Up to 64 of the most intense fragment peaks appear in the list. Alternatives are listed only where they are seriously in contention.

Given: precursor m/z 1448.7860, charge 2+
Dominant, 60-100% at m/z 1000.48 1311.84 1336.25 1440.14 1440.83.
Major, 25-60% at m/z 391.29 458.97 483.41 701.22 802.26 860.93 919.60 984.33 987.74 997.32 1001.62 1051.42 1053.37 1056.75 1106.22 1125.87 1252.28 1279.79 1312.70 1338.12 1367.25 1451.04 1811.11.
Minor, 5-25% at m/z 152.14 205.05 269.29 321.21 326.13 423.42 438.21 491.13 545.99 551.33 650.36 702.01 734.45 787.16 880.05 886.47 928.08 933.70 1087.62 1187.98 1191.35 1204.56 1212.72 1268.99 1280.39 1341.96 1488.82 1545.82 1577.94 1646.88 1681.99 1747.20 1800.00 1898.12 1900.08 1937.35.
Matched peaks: 491.13 -> y4; 701.22 -> y6 +PI; 802.26 -> y7 +T; 1000.48 -> y9 +PT; 1212.72 -> y11 +IV; 1681.99 -> y15; 1811.11 -> y16 +E; 1279.79 -> y23^2+; 1336.25 -> y24^2+ +L; 551.33 -> b5; 987.74 -> b9; 1440.83 -> b13; 1311.84 -> b24^2+; 886.47 -> y8-NH3; 321.21 -> b3-H2O; 1440.14 -> precursor-H2O^2+; 1001.62 -> y9 iso1
Top hit: KPLPDHVSIVEPKDEIVPTTPISEQK (very high, 98%)
Mods: none
Formula: C130H214N32O42
Calculated mass: 2895.5593 Da
Precursor error: -0.7 ppm
Intensity explained: 41%
Bond coverage: 13 of 25
Observed mass: 2895.557 Da
Order not shown by the fragments: K1-P2, P4-D5, H6-I9, P12-K13, D14-E15, I16-V17, P18-T19, P21-I22, S23-E24, Q25-K26

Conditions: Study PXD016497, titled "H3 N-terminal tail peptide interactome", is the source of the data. The sample originates from Xenopus laevis. Peptides were generated by digestion with trypsin. Measured on Orbitrap Fusion (HCD). Fragment masses are of low resolution, good to about 0.5 m/z.